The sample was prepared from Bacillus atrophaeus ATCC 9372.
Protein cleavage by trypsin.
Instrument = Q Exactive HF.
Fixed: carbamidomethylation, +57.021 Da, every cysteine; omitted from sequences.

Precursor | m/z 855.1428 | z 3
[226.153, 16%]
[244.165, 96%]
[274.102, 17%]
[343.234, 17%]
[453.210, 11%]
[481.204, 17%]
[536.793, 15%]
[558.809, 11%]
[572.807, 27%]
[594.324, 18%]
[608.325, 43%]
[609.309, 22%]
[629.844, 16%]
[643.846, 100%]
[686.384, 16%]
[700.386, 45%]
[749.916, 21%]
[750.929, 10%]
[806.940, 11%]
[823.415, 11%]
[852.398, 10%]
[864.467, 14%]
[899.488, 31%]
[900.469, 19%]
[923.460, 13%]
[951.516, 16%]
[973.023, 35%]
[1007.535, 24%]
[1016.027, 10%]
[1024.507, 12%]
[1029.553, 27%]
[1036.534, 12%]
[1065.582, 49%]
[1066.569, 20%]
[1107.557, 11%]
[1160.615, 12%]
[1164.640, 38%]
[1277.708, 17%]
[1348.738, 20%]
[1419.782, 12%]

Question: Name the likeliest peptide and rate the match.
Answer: VDEHKLTALHAALVNGGAFLYVPK
Match probability: 99%

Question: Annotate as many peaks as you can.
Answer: y2 244.165 | y3 343.234 | y9 951.516 | y10 1065.582 | y11 1164.640 | y12 1277.708 | y13 1348.738 | y14 1419.782 | b4 481.204 | b5 609.309 | b7 823.415 | b9 1007.535 | b10++ 572.807 | b11++ 608.325 | b12++ 643.846 | b13++ 700.386 | b14++ 749.916 | b15++ 806.940 | b18++ 899.488 | b19++ 973.023 | b20++ 1029.553 | b22++ 1160.615 | y2-H2O 226.153 | a4 453.210